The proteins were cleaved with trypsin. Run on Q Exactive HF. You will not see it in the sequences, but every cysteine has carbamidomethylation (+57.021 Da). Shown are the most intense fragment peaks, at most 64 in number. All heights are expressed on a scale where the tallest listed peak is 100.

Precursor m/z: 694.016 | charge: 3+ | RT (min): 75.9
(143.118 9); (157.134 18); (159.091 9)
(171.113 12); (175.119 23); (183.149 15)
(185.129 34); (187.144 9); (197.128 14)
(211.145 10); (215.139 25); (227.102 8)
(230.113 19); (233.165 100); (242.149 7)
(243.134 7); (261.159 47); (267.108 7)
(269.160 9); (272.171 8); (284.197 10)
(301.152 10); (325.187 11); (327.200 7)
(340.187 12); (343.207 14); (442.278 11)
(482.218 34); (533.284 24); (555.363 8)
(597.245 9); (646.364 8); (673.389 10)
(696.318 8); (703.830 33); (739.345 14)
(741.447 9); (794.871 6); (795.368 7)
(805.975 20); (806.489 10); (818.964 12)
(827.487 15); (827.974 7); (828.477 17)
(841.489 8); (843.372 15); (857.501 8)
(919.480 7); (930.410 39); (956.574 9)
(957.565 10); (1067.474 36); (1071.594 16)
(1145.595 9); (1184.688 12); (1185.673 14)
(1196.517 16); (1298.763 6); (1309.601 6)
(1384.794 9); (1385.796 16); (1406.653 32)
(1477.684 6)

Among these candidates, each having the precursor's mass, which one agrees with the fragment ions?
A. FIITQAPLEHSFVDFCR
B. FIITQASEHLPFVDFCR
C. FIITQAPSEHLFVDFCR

FIITQAPLEHSFVDFCR, choice A. How many b and y ions match? 13 for A, 10 for B and 11 for C.

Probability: 0.99
Annotated peaks: y1 = 175.119, y3 = 482.218, y4 = 597.245, y5 = 696.318, y7 = 930.410, y8 = 1067.474, y9 = 1196.517, y10 = 1309.601, y11 = 1406.653, y11++ = 703.830, y12 = 1477.684, y12++ = 739.345, b2 = 261.159, y13-NH3++ = 794.871, a2 = 233.165, internal PL-CO = 183.149, internal IT-CO = 187.144, internal IT-H2O = 197.128, internal PL = 211.145, internal IT = 215.139, internal TQ = 230.113, internal LE = 243.134, internal EH = 267.108, internal TQA = 301.152, internal PLE = 340.187, y13-NH3++ 13C = 795.368